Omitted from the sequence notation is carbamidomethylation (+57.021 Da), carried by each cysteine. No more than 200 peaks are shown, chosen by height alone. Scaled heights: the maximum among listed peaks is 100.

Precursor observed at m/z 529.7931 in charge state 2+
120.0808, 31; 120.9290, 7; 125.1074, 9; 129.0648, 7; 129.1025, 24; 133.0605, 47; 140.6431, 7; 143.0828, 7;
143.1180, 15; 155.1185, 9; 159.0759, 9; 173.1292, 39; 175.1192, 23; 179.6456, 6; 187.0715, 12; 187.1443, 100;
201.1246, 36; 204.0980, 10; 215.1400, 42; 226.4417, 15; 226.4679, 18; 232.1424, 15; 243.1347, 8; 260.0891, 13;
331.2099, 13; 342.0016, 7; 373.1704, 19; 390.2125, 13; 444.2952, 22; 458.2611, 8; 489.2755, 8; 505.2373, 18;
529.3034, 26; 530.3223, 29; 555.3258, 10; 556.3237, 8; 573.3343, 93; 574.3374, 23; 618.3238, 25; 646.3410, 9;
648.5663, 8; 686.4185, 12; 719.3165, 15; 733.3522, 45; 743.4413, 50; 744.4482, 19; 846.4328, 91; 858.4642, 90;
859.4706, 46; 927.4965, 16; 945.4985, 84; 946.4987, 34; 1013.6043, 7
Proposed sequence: LSDGIEIVGR
Confidence: very strong
Formula: C45H79N13O16
Precursor mass error: -4.8 ppm
Intensity explained: 49%
Backbone bonds with an ion: 9 of 9
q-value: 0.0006
Fragment assignments: 175.12 -> y1 +R, 232.14 -> y2 +G, 331.21 -> y3 +V, 444.30 -> y4 +I, 573.33 -> y5 +E, 686.42 -> y6 +I, 743.44 -> y7 +G, 858.46 -> y8 +D, 945.50 -> y9 +S, 201.12 -> b2 +LS, 373.17 -> b4 +DG, 555.33 -> y5-H2O, 927.50 -> y9-H2O, 173.13 -> a2, 243.13 -> int IE, 260.09 -> int SDG, 574.34 -> y5 13C, 744.45 -> y7 13C, 859.47 -> y8 13C, 946.50 -> y9 13C
Likely also present: TLLDIDNTR (2+, m/z 530.79): 215.14 -> b2, 390.21 -> y3, 505.24 -> y4, 618.32 -> y5, 733.35 -> y6, 846.43 -> y7

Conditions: The sample: organism: Mycobacterium smegmatis; material: cell lysate immunoprecipitate; treatment: anti-FLAG pull-down; time: 12 h growth. Proteolysis: trypsin. Fragmentation was carried out by HCD, with orbitrap as the instrument.